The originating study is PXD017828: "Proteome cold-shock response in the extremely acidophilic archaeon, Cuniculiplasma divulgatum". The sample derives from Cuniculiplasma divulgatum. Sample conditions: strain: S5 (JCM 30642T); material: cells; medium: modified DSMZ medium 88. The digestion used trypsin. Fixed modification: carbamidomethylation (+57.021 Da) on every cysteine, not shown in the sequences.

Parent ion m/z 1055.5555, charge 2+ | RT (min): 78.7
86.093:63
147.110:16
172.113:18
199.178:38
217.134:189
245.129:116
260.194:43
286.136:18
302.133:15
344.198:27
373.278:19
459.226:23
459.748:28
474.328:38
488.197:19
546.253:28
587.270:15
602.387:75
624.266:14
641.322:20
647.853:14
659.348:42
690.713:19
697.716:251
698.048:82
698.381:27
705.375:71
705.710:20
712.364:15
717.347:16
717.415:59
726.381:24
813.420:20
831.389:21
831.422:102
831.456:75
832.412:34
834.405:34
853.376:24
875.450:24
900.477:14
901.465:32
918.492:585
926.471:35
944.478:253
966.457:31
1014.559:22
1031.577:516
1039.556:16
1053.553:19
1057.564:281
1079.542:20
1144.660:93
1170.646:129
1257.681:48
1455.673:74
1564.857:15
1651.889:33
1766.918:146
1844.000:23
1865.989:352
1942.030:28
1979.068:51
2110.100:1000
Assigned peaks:
260.194: y2 +LK
373.278: y3 +I
474.328: y4 +T
602.387: y6 +GA
717.415: y7 +D
831.456: y8 +N
918.492: y9 +S
1031.577: y10 +I
1144.660: y11 +I
726.381: y14++ +GD[Cation:Na]I
1564.857: y15 +I
1651.889: y16 +S
1766.918: y17 +D
1865.989: y18 +V
1979.068: y19 +L
245.129: b2 +ML
344.198: b3 +V
459.226: b4 +D
546.253: b5 +S
659.348: b6 +I
853.376: b8 +GD[Cation:Na]
966.457: b9 +I
1079.542: b10 +I
900.477: y9-H2O
901.465: y9-NH3
1014.559: y10-NH3
875.450: y17-NH3++
217.134: a2
2110.100: precursor
302.133: VDS internal
Assignment: MLVDSIGDIIISNDGATILK with a sodium ion in place of a proton (+21.982 Da); the site is not settled
Posterior probability: 0.90
Protein match: Thermosome subunit alpha (CPM_1359, A0A1N5VEY8); Location: 50-69; Neutral mass: 2109.096 Da